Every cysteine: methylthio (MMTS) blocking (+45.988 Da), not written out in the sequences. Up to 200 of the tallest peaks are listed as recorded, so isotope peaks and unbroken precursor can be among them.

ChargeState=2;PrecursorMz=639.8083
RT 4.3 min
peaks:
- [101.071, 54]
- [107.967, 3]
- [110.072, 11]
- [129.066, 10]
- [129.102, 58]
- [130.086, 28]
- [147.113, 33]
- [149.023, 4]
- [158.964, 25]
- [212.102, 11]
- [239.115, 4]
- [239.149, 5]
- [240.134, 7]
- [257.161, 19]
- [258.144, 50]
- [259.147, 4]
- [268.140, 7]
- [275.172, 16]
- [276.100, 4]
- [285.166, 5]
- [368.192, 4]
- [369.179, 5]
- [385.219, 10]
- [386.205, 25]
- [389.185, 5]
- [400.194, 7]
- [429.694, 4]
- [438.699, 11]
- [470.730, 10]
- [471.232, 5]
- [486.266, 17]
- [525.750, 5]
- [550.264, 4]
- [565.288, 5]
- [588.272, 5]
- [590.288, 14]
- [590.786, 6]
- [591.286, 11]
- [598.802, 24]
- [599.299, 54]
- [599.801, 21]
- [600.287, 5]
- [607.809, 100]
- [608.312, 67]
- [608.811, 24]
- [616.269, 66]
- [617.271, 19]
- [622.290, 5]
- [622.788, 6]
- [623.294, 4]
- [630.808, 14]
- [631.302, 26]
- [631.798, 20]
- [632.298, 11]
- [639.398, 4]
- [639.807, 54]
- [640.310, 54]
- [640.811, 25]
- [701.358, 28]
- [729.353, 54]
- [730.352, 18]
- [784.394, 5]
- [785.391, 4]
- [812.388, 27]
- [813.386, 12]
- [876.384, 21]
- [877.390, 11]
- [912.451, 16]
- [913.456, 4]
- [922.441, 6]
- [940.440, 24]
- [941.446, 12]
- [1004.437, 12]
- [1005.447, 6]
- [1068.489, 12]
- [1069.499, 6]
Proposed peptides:
1) QRDSEIM(ox)QQK, probability 99%
Calculated mass: 1277.6034 Da | Bonds covered: 7 of 9 | From protein: Small EDRK-rich factor 2 (SERF2, P84101) | Position in protein: 38-47 | Taxon: Homo sapiens | Precursor neutral mass: 1277.602 Da | Residues the ladder does not order: Q1-R2, S4-E5
Explained peaks:
mz,ion
147.113,y1
275.172,y2
550.264,y4
285.166,b2
400.194,b3
616.269,b5
729.353,b6
876.384,b7
438.699,b7^2+
1004.437,b8
129.102,y1-18
130.086,y1-17
257.161,y2-18
258.144,y2-17
385.219,y3-18
386.205,y3-17
486.266,y4-64
268.140,b2-17
812.388,b7-64
429.694,b7-18^2+
101.071,a1
588.272,a5
701.358,a6
607.809,prec-64^2+
630.808,prec-18^2+
631.302,prec-17^2+
639.807,prec^2+
276.100,int M(ox)Q
389.185,int IM(ox)Q
259.147,y2-17 13C
608.312,prec-64^2+ 13C
608.811,prec-64^2+ 13C2
617.271,b5 13C
631.798,prec-17^2+ 13C
632.298,prec-17^2+ 13C2
640.310,prec^2+ 13C
640.811,prec^2+ 13C2
730.352,b6 13C
813.386,b7-64 13C
877.390,b7 13C
1005.447,b8 13C

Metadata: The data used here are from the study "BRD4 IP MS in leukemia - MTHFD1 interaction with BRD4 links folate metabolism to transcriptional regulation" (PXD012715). The sample analysed here came from Homo sapiens. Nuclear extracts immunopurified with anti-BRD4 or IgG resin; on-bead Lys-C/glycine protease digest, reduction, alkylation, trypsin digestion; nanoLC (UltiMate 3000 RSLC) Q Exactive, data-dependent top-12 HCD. Proteins were cut into peptides with trypsin. Spectra were acquired by HCD fragmentation; the instrument was Q Exactive.